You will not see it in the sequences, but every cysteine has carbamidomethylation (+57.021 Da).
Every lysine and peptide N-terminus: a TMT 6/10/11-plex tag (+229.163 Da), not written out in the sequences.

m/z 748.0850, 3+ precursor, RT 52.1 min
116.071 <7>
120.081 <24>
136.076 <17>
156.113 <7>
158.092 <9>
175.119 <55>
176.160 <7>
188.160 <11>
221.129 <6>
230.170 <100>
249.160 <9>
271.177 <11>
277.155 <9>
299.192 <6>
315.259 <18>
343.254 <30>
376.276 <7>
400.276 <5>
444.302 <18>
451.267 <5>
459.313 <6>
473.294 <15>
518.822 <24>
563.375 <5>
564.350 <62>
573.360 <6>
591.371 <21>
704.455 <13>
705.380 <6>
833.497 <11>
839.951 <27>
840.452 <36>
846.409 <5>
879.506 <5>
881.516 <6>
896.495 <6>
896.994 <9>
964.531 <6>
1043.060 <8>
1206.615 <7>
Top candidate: LTFLEEEDKDLYIR (confident)
Mods: only the fixed ones
Elemental formula: C97[13C]8H166N20[15N]2O31
Calculated monoisotopic mass: 2241.2298 Da
Matched intensity: 86%
Order taken from the database: E6-D8, K9-D10, Y12-I13
Peak identities:
175.119,y1
451.267,y3
564.350,y4
518.822,y6²⁺
705.380,y9²⁺
343.254,b1
444.302,b2
591.371,b3
704.455,b4
833.497,b5
1206.615,b8
839.951,b10²⁺
896.495,b11²⁺
158.092,y1-NH3
271.177,y2-NH3
573.360,b3-H2O
315.259,a1
563.375,a3
249.160,LY-CO internal
277.155,LY internal
473.294,DK internal
120.081,Imm-F
136.076,Imm-Y
230.170,whole tag
840.452,b10²⁺ 13C
896.994,b11²⁺ 13C

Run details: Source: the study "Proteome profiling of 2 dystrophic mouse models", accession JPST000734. The biological source of the sample is Mus musculus. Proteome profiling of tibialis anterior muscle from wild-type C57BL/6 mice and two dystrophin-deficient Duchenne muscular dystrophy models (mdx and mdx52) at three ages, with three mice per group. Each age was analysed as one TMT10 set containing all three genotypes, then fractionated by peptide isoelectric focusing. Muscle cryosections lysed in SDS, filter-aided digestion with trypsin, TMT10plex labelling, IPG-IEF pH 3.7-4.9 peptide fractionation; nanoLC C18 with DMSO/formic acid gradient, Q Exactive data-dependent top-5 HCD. Sample conditions: strain: C57BL/6 background; material: tibialis anterior muscle; health: mixed: healthy and Duchenne muscular dystrophy models; time: 80 weeks of age; multiplexed genotypes: wild type, mdx, mdx52 (3 mice each); fraction: IEF fraction 34. The digestion used trypsin. Instrument = Q Exactive; fragmentation = HCD.